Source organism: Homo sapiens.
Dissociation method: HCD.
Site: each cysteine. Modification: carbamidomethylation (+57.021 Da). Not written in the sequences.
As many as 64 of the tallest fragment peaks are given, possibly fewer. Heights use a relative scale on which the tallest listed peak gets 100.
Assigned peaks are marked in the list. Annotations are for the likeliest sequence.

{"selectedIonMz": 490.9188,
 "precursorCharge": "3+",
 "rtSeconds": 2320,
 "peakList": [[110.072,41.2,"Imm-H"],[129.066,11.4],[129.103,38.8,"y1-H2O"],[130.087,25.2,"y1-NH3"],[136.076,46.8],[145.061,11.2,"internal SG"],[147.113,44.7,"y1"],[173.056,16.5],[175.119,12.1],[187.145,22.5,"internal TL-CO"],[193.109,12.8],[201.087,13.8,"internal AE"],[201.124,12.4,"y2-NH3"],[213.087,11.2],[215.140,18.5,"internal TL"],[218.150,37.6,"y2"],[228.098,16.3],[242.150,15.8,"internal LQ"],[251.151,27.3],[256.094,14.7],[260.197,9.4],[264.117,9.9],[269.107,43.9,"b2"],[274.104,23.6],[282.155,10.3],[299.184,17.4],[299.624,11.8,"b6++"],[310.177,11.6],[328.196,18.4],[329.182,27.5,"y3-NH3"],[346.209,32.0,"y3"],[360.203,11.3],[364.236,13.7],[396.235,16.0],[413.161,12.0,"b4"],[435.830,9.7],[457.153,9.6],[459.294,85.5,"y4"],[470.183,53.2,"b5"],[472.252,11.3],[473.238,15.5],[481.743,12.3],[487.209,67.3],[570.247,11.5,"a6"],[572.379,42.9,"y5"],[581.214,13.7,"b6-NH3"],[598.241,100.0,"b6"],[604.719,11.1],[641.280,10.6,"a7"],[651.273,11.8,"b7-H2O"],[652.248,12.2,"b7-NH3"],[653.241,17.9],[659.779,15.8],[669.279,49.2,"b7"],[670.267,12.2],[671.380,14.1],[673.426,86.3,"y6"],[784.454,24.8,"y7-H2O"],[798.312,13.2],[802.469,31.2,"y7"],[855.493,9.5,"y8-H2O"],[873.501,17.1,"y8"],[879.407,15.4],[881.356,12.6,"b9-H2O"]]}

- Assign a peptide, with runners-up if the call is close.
  HMSGGQAETLLQAK
Assignment confidence: firm, 99%

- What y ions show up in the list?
  y1, y2, y3, y4, y5, y6, y7 and y8.

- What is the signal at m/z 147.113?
  The peak at m/z 147.113 belongs to y1, i.e. the last residue (K), charge 1+.

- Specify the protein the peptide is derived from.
  Tyrosine-protein phosphatase non-receptor type 6 (PTPN6, P29350), residues 114 to 127.